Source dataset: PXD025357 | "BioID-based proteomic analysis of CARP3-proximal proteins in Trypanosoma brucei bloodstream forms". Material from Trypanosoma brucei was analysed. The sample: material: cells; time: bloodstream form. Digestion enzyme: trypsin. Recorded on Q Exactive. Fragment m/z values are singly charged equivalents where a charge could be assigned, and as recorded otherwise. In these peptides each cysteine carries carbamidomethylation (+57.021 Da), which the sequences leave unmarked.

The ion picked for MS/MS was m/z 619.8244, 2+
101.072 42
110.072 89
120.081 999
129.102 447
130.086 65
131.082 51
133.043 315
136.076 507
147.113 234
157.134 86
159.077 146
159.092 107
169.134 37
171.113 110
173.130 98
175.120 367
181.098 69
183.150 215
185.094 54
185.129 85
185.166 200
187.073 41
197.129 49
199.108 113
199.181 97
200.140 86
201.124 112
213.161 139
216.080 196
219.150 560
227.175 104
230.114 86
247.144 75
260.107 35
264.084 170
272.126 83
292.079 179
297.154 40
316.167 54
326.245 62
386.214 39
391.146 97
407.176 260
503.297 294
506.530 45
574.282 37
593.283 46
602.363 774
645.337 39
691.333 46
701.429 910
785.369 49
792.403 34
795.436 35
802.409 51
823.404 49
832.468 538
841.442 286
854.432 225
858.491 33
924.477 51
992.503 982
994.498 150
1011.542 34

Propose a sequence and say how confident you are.
  FVCMVVTNIR 99%

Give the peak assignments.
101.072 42 ?
110.072 89 ?
120.081 999 imm(F)
129.102 447 ?
130.086 65 ?
131.082 51 ?
133.043 315 imm(C(cam))
136.076 507 ?
147.113 234 ?
157.134 86 ?
159.077 146 ?
159.092 107 ?
169.134 37 ?
171.113 110 ?
173.130 98 internal VT-CO
175.120 367 y(1)
181.098 69 ?
183.150 215 ?
185.094 54 ?
185.129 85 ?
185.166 200 ?
187.073 41 ?
197.129 49 ?
199.108 113 ?
199.181 97 ?
200.140 86 ?
201.124 112 internal VT
213.161 139 ?
216.080 196 ?
219.150 560 a(2)
227.175 104 ?
230.114 86 ?
247.144 75 b(2)
260.107 35 internal VC
264.084 170 internal CM-CO
272.126 83 ?
292.079 179 internal CM
297.154 40 ?
316.167 54 ?
326.245 62 ?
386.214 39 ?
391.146 97 internal VCM
407.176 260 b(3)
503.297 294 y(4)
506.530 45 ?
574.282 37 ?
593.283 46 ?
602.363 774 y(5)
645.337 39 ?
691.333 46 ?
701.429 910 y(6)
785.369 49 ?
792.403 34 ?
795.436 35 ?
802.409 51 ?
823.404 49 ?
832.468 538 y(7)
841.442 286 ?
854.432 225 ?
858.491 33 ?
924.477 51 ?
992.503 982 y(8)
994.498 150 ?
1011.542 34 ?

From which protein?
SET domain-containing protein (Tb10.6k15.2470, Q38AF8), residues 177 to 186.

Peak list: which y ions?
y1, y4, y5, y6, y7 and y8.